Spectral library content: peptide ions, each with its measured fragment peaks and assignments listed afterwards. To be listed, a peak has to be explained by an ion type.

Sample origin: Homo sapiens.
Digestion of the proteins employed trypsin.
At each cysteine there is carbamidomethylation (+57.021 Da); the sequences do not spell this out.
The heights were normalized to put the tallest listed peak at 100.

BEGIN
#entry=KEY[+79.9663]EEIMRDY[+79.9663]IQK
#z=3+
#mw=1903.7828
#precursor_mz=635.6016
m/e|relative abundance [%]|Annotation
240.131|11|b2-H2O
573.770|17|y8++
602.937|17|p-H3PO4+++
612.207|9|b4-H2O
629.595|18|p-H2O+++
629.930|100|p-NH3+++
637.755|26|b9++
702.818|22|y10++
759.268|13|b5
815.810|9|b11++
871.335|23|b12-NH3++
879.850|43|b12++
888.854|36|y12++
END
Confidence in the match: 99%

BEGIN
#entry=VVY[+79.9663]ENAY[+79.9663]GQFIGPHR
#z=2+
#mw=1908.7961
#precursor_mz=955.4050
m/e|relative abundance [%]|Annotation
312.175|31|y2
409.230|57|y3
466.251|66|y4
579.339|25|y5
734.820|71|y12++
739.269|18|b6-NH3
756.300|33|b6
856.340|74|y13++
905.873|52|y14++
906.417|49|p-H3PO4++
906.913|61|p-H3PO4++ isotope
946.892|100|p-NH3++
1154.517|28|y9
1225.553|33|y10
1331.478|14|b10
1444.563|29|b11
1468.638|15|y12
END
Confidence in the match: 99%

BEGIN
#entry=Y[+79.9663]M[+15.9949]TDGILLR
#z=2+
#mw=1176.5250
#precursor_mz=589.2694
m/e|relative abundance [%]|Annotation
391.071|44|b2
401.294|15|y3
421.137|23|internal-M[+15.9949]TDG
467.751|21|y8++
514.375|30|y4
571.396|100|y5
580.261|67|p-H2O++
686.421|53|y6
713.259|16|b6-CH4SO
769.455|21|y7-H2O
787.467|70|y7
END
Confidence in the match: 99%

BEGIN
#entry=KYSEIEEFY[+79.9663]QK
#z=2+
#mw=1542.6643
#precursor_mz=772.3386
m/e|relative abundance [%]|Annotation
274.152|54|b2-H2O
292.165|48|b2
362.170|33|b3-NH3
508.245|48|b4
621.323|44|b5
665.269|100|y4
794.312|30|y5
905.350|27|y6-H2O
923.354|88|y6
1026.487|63|b8
1036.431|41|y7
1252.512|48|y9
1397.565|27|b10
END
Confidence in the match: 99%